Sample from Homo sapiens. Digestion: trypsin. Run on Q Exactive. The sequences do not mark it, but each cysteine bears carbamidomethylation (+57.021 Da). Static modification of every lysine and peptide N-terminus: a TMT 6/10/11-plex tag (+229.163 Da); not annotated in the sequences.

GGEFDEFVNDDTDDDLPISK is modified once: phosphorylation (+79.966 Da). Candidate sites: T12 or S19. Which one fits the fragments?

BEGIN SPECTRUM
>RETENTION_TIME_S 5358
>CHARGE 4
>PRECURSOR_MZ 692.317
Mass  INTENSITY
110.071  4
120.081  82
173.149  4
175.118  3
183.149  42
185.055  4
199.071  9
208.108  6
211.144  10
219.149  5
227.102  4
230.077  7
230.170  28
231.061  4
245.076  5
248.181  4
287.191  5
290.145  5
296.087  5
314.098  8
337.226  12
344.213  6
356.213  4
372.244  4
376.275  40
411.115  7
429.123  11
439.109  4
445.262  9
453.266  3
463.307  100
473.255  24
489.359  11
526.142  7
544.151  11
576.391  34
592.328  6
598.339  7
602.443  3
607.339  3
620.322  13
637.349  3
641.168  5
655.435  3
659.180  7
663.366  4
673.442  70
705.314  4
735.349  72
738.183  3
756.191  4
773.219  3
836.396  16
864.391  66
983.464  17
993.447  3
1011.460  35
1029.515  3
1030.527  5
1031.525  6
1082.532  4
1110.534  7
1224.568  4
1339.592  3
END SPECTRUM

Modification at T12 explains y2 at 463.307, y3 at 576.391 and y4 at 673.442; modification at S19 does not. Position of the modification: T12. Written out: GGEFDEFVNDDT[Phospho]DDDLPISK.

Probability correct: 99%
Fragment ions:
463.307 y2
120.081 immonium F
735.349 b5
673.442 y4
864.391 b6
183.149 internal LP-CO
376.275 y1
1011.460 b7
576.391 y3
230.170 cleaved tag
473.255 b3
983.464 a7
836.396 a6
620.322 b4
337.226 y4++
211.144 internal LP
445.262 a3
230.077 internal ND
1110.534 b8
344.213 b2
592.328 a4
245.076 internal DE
287.191 b1
1082.532 a8
1224.568 b9
231.061 internal DD
655.435 y4-H2O
1339.592 b10
993.447 b7-H2O